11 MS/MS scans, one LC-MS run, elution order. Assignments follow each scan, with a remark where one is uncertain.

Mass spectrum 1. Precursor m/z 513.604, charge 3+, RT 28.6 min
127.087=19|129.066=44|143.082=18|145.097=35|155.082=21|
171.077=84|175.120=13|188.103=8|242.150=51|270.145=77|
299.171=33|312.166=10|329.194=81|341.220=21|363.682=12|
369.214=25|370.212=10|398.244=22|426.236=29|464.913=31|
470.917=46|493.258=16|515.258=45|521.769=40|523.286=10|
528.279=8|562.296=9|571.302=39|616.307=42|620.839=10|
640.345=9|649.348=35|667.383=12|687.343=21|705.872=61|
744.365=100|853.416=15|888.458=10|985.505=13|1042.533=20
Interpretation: GGP[+15.9949]GIVGP[+15.9949]KGATGEPGR (70%)
Observed mass: 1537.790 Da
Assignments:
  175.120 y1
  270.145 int VGP[+15.9949]
  299.171 int GP[+15.9949]K
  312.166 y3-NH3
  329.194 y3
  363.682 y8-H2O^2+
  370.212 int P[+15.9949]KGA
  493.258 y10^2+
  515.258 y5
  521.769 y11^2+
  528.279 int P[+15.9949]KGATG
  562.296 y12-H2O^2+
  571.302 y12^2+
  616.307 y6
  687.343 y7
  744.365 y8
  985.505 y10
  1042.533 y11

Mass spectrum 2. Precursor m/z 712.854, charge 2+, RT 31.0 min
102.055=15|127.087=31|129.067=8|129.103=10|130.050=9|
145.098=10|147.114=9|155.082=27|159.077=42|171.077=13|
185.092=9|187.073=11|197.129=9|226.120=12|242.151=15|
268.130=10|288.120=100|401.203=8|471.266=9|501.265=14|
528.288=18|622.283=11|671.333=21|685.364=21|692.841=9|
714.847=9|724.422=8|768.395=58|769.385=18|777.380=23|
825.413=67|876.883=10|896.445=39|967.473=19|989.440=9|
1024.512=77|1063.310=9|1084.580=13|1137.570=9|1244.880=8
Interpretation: TGEIGAAGPP[+15.9949]GAPGEK (60%); or TGEIGAAGPPGAP[+15.9949]GEK (10%)
The fragments leave the site open.
Observed mass: 1423.693 Da
Assignments for the first candidate:
  102.055 immonium E
  127.087 int GP-CO
  129.067 int GA
  129.103 y1-H2O
  147.114 y1
  155.082 int GP
  159.077 b2
  171.077 int P[+15.9949]G
  187.073 int GE
  226.120 int AGP
  242.151 int IGA
  268.130 int GPP[+15.9949]
  288.120 b3
  401.203 b4
  501.265 y5
  671.333 y7
  768.395 y8
  825.413 y9
  896.445 y10
  967.473 y11
  1024.512 y12
  1137.570 y13

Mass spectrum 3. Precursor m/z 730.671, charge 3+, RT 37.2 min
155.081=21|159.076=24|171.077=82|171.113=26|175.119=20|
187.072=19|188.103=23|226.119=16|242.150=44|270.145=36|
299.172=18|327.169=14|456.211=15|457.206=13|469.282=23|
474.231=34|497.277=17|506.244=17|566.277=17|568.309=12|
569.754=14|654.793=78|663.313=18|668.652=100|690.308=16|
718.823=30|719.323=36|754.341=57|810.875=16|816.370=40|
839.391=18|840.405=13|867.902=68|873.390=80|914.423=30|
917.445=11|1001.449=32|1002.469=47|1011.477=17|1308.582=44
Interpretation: GEPGSVGIAGGP[+15.9949]GHQGPGGMP[+15.9949]GER (35%)
Observed mass: 2188.991 Da
Assignments:
  159.076 a2
  175.119 y1
  187.072 b2
  242.150 int GIA
  299.172 int GIAG
  457.206 y4-NH3
  474.231 y4
  569.754 y11^2+
  654.793 y13^2+
  668.652 y22^3+
  719.323 y7
  816.370 y8
  873.390 y9
  1001.449 y10
  1002.469 y22^2+
  1308.582 y13

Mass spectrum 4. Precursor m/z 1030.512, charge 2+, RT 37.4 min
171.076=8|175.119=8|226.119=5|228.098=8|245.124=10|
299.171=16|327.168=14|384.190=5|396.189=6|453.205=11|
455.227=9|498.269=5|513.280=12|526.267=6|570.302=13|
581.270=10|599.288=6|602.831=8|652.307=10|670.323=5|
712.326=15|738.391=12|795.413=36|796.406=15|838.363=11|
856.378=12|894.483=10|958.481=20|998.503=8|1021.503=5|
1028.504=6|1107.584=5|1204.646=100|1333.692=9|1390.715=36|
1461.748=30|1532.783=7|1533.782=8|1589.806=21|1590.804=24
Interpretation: GSP[+15.9949]GGAGGLGEPGRVGPPGPSGAR (35%)
Observed mass: 2059.009 Da
Assignments:
  171.076 int P[+15.9949]G
  175.119 y1
  228.098 int P[+15.9949]GG
  299.171 int AGGL
  396.189 int PGPSG
  526.267 y6-H2O
  602.831 y13^2+
  652.307 b9-H2O
  670.323 b9
  738.391 y8
  795.413 y9
  838.363 b11-H2O
  856.378 b11
  894.483 y10
  958.481 y22^2+
  1021.503 prec-H2O^2+
  1107.584 y12
  1204.646 y13
  1333.692 y14
  1390.715 y15

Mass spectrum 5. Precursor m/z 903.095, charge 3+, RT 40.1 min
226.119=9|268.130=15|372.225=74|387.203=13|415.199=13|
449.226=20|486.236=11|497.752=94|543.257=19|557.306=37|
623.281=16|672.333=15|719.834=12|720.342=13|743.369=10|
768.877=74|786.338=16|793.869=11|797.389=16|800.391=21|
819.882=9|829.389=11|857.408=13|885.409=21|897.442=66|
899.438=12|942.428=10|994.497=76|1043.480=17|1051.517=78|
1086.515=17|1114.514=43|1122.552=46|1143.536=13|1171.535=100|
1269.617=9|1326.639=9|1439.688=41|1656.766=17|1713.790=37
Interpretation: VSAGERGEP[+15.9949]GAP[+15.9949]GP[+15.9949]AGFAGPPGADGQPGAK (30%)
Observed mass: 2706.263 Da
Assignments:
  226.119 int QP
  372.225 y4
  449.226 y10^2+
  497.752 y11^2+
  557.306 y6
  672.333 y7
  719.834 b16^2+
  720.342 b16^2+ isotope
  743.369 y8
  800.391 y9
  819.882 b18-H2O^2+
  897.442 y10
  994.497 y11
  1051.517 y12
  1122.552 y13
  1269.617 y14
  1326.639 y15
  1656.766 b18
  1713.790 b19

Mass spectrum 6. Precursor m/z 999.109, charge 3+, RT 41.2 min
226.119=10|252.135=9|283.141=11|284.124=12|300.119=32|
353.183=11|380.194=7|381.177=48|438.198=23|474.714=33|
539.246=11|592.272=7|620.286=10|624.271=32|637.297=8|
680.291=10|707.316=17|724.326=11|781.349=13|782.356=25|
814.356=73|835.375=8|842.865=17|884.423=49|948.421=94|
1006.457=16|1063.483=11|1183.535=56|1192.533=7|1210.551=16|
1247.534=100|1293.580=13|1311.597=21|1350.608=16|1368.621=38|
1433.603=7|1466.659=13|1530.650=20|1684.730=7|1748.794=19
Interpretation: GPP[+15.9949]GPAGSSGPQGFTGPPGEP[+15.9949]GEAGASGP[+15.9949]M[+15.9949]GP[+15.9949]R (30%); or GPPGP[+15.9949]AGSSGPQGFTGPPGEP[+15.9949]GEAGASGP[+15.9949]M[+15.9949]GP[+15.9949]R (5%)
The fragments leave the site open.
Observed mass: 2994.305 Da
Assignments for the first candidate:
  226.119 int PQ
  252.135 int GPP
  283.141 int GPQ
  284.124 int PGE
  300.119 int GEP[+15.9949]
  353.183 int TGPP
  381.177 int PPGE
  474.714 y10^2+
  592.272 y13-CH4SO^2+
  624.271 y13^2+
  637.297 b8
  724.326 b9
  781.349 b10
  782.356 y17-CH4SO^2+
  814.356 y17^2+
  842.865 y18^2+
  884.423 y10-CH4SO
  948.421 y10
  1006.457 b12
  1063.483 b13
  1183.535 y13-CH4SO
  1192.533 b14-H2O
  1210.551 b14
  1247.534 y13
  1293.580 b15-H2O
  1311.597 b15
  1350.608 b16-H2O
  1368.621 b16
  1433.603 y15
  1466.659 y16-CH4SO
  1530.650 y16
  1684.730 y18
  1748.794 b20

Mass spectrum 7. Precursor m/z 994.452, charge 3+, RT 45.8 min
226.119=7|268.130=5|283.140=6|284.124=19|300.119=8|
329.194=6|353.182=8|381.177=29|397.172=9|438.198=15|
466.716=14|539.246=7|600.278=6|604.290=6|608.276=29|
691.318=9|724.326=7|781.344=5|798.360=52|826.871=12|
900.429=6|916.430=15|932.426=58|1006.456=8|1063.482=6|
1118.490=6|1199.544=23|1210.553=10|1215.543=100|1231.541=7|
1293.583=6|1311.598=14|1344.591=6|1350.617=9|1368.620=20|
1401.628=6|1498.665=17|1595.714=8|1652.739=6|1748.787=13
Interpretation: none found
Observed mass: 2980.334 Da

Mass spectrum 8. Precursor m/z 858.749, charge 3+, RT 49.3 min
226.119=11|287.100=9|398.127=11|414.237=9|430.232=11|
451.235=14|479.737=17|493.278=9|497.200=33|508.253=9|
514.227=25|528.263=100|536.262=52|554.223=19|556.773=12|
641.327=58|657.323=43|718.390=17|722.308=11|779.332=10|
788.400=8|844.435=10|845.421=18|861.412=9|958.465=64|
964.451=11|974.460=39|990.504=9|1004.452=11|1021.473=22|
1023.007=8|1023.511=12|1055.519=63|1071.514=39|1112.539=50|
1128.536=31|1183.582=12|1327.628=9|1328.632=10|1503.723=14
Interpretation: GADGNVGPAGPAGP[+15.9949]LGAAGP[+15.9949]P[+15.9949]GFP[+15.9949]GGP[+15.9949]GPK (35%)
Observed mass: 2573.225 Da
Assignments:
  226.119 int GPA
  287.100 int DGN
  414.237 y4
  451.235 int PAGPAG
  479.737 y10^2+
  497.200 b6-NH3
  514.227 b6
  536.262 y11^2+
  554.223 b7-NH3
  641.327 y7
  722.308 b9-NH3
  779.332 b10-NH3
  788.400 y8
  845.421 y9
  958.465 y10
  964.451 b12
  1004.452 b13-NH3
  1021.473 b13
  1071.514 y11
  1128.536 y12
  1327.628 y15
  1328.632 y15 isotope
  1503.723 b19

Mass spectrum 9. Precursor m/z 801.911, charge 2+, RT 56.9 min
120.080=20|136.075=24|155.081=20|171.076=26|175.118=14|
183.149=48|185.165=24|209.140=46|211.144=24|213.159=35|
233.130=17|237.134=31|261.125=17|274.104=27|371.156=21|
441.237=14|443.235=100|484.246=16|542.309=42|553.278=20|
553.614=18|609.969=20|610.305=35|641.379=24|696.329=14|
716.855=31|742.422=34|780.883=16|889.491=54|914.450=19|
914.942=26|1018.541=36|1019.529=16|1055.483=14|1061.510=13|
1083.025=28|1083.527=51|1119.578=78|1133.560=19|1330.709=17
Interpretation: TGDPITEFTVVPGNR (99%)
Observed mass: 1601.807 Da
Peptide ends: one end was not made by the enzyme
Assignments:
  120.080 immonium F
  155.081 int PG
  175.118 y1
  183.149 int PI-CO
  211.144 int PI
  274.104 b3
  371.156 b4
  441.237 int PITE
  443.235 y4
  484.246 b5
  542.309 y5
  641.379 y6
  696.329 b7-H2O
  742.422 y7
  889.491 y8
  1018.541 y9
  1061.510 b10
  1119.578 y10

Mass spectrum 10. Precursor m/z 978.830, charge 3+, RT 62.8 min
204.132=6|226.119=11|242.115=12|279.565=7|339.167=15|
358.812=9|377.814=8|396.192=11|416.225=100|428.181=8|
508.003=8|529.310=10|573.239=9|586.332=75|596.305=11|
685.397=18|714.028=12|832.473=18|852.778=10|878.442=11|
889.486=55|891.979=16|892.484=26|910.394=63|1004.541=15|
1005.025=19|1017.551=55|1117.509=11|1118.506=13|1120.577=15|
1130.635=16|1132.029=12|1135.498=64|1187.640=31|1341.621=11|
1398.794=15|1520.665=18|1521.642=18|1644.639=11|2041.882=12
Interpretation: GPSGESGPPGSPGAPGTSGPLGLQGFVGLPGSR with an M+3 precursor (90%)
Source protein: Collagen type I alpha 2 (COL1A2, G9M6I6)
Residues: 835-867
Observed mass: 2933.468 Da (M+3 peak)
Assignments:
  226.119 int PGA
  242.115 b3
  339.167 int SGPP
  416.225 y4
  428.181 b5
  529.310 y5
  586.332 y6
  685.397 y7
  832.473 y8
  889.486 y9
  910.394 b11
  1017.551 y10
  1117.509 b14-H2O
  1118.506 b14-H2O isotope
  1130.635 y11
  1135.498 b14
  1187.640 y12

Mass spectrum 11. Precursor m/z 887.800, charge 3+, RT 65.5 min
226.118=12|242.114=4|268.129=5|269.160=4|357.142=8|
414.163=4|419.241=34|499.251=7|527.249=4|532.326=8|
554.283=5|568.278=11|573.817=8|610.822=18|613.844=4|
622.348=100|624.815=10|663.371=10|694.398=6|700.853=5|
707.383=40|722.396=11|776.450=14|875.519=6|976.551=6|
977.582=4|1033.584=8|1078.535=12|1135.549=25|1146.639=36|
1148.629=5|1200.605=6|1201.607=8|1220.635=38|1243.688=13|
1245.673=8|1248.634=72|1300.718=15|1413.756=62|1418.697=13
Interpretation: GPP[+15.9949]GRAGLP[+15.9949]GADGLP[+15.9949]GPP[+15.9949]GTVLMLPFR (70%)
Observed mass: 2660.378 Da
Assignments:
  242.114 int P[+15.9949]GA
  268.129 b3
  357.142 int P[+15.9949]GAD
  414.163 int P[+15.9949]GADG
  419.241 y3
  527.249 int P[+15.9949]GADGL
  532.326 y4
  568.278 b13^2+
  573.817 y10^2+
  622.348 y11^2+
  624.815 b14^2+
  663.371 y5
  694.398 a8
  700.853 b16-H2O^2+
  707.383 y13^2+
  722.396 b8
  776.450 y6
  875.519 y7
  1033.584 y9
  1078.535 b12
  1135.549 b13
  1146.639 y10
  1220.635 a14
  1243.688 y11
  1248.634 b14
  1300.718 y12
  1413.756 y13
  1418.697 b16

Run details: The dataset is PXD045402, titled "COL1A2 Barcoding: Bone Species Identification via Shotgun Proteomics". The digest was prepared with trypsin. Measured on Q Exactive (HCD).